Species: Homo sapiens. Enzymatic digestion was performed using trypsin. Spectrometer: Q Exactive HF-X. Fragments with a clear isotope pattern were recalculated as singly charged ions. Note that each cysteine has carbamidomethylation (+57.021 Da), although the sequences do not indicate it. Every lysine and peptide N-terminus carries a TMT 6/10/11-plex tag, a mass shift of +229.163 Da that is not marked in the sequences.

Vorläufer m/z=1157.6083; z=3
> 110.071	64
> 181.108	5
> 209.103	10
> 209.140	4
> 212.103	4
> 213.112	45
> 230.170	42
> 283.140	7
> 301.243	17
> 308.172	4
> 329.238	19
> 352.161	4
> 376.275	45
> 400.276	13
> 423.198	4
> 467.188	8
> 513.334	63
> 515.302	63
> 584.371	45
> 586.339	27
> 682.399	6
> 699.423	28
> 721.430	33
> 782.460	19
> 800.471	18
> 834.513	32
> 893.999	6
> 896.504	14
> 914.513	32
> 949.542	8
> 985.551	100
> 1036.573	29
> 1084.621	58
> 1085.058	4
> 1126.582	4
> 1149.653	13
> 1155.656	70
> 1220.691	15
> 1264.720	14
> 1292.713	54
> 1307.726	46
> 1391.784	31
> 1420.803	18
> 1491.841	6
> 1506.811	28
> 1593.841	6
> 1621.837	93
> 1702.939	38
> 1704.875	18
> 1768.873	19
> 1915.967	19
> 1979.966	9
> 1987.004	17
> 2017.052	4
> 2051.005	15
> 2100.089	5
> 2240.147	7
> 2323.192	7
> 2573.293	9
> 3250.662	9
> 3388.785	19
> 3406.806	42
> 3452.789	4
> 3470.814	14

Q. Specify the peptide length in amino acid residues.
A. The peptide is 29 residues long.

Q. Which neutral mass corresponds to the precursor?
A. The neutral mass is 3469.803 Da, from (m/z − 1.00728) × 3.

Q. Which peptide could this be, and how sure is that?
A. VADALTNAVAHVDDM(+15.99)PNALSALSDLHAHK
Confidence: 99%

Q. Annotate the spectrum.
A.
| m/z | ion |
|---|---|
| 376.28 | y1 |
| 513.33 | y2 |
| 584.37 | y3 |
| 721.43 | y4 |
| 834.51 | y5 |
| 949.54 | y6 |
| 1036.57 | y7 |
| 1149.65 | y8 |
| 1220.69 | y9 |
| 1307.73 | y10 |
| 1420.80 | y11 |
| 1491.84 | y12 |
| 1702.94 | y14 |
| 329.24 | b1 |
| 400.28 | b2 |
| 515.30 | b3 |
| 586.34 | b4 |
| 699.42 | b5 |
| 800.47 | b6 |
| 914.51 | b7 |
| 985.55 | b8 |
| 1084.62 | b9 |
| 1155.66 | b10 |
| 1292.71 | b11 |
| 1391.78 | b12 |
| 1506.81 | b13 |
| 1621.84 | b14 |
| 1768.87 | b15 |
| 1979.97 | b17 |
| 2051.01 | b18 |
| 2323.19 | y20-CH4SO |
| 782.46 | b6-H2O |
| 896.50 | b7-H2O |
| 1704.88 | b15-CH4SO |
| 1915.97 | b17-CH4SO |
| 1987.00 | b18-CH4SO |
| 2100.09 | b19-CH4SO |
| 2573.29 | b24-CH4SO |
| 301.24 | a1 |
| 1264.72 | a11 |
| 1593.84 | a14 |
| 3470.81 | prec |
| 181.11 | int AH-CO |
| 209.10 | int AH |
| 212.10 | int PN |
| 283.14 | int PNA |
| 308.17 | int VAH |
| 352.16 | int HVD |
| 423.20 | int AHVD |
| 467.19 | int HVDD |
| 110.07 | H immonium |
| 230.17 | cleaved tag |

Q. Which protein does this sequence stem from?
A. Hemoglobin subunit alpha (HBA1, P69905), residues 63 to 91.

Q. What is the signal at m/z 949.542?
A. m/z: 949.542 | Ion: y6 | Description: the last 6 residues (DLHAHK), charge 1+

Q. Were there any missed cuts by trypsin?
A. No.

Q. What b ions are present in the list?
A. b1, b2, b3, b4, b5, b6, b7, b8, b9, b10, b11, b12, b13, b14, b15, b17 and b18.